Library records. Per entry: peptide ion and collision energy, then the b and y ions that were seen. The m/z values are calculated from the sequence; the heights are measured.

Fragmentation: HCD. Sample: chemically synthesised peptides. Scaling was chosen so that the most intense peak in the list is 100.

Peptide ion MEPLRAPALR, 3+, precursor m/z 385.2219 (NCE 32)
175.119  22 y1
261.090  6 b2
288.203  2 y2
342.219  6 y6 2+
359.240  2 y3
398.761  14 y7 2+
447.288  100 y8 2+
456.293  8 y4
511.809  13 y9 2+
527.330  10 y5

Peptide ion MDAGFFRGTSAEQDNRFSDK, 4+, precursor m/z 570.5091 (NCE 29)
147.113  5 y1
247.075  17 b2
262.140  2 y2
318.112  3 b3
383.696  11 y6 2+
496.240  1 y4
505.239  4 y8 2+
569.760  2 y9 2+
571.258  1 b11 2+
586.612  5 y15 3+
635.634  6 y16 3+
648.794  2 y11 2+
654.642  24 y17 3+
678.321  71 y18 3+
716.663  100 y19 3+
727.829  2 y13 2+
766.384  2 y6
881.411  3 y7
882.393  1 b8
952.948  2 y16 2+
981.459  2 y17 2+
1009.470  2 y8

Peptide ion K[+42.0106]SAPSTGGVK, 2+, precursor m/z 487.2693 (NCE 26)
147.113  10 y1
246.181  2 y2
258.145  41 b2
303.203  2 y3
323.182  3 y7 2+
329.182  41 b3
358.701  2 y8 2+
360.224  5 y4
461.272  4 y5
548.304  6 y6
645.357  100 y7
716.394  71 y8
728.357  3 b8
803.426  41 y9
827.426  3 b9

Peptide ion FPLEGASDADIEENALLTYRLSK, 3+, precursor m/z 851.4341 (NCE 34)
147.113  25 y1
234.145  11 y2
245.128  46 b2
347.229  9 y3
358.213  25 b3
440.766  5 y7 2+
487.255  20 b4
503.330  9 y4
544.277  7 b5
615.314  20 b6
666.393  38 y5
702.346  7 b7
767.441  98 y6
775.433  7 y13 2+
817.373  21 b8
880.525  100 y7
888.410  16 b9
993.609  59 y8
1003.437  100 b10
1033.524  12 y19 2+
1064.646  50 y9
1098.045  5 y20 2+
1116.521  21 b11
1178.689  30 y10
1245.563  12 b12
1307.732  34 y11
1436.774  30 y12
1549.858  7 y13

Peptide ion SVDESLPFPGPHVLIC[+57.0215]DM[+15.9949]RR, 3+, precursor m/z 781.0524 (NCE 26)
175.119  1 y1
187.108  3 b2
302.135  4 b3
431.177  3 b4
478.255  1 y3
518.209  3 b5
631.293  3 b6
733.871  9 y12 2+
807.406  3 y13 2+
855.932  100 y14 2+
912.474  8 y15 2+
955.990  9 y16 2+
1020.511  3 y17 2+
1078.025  6 y18 2+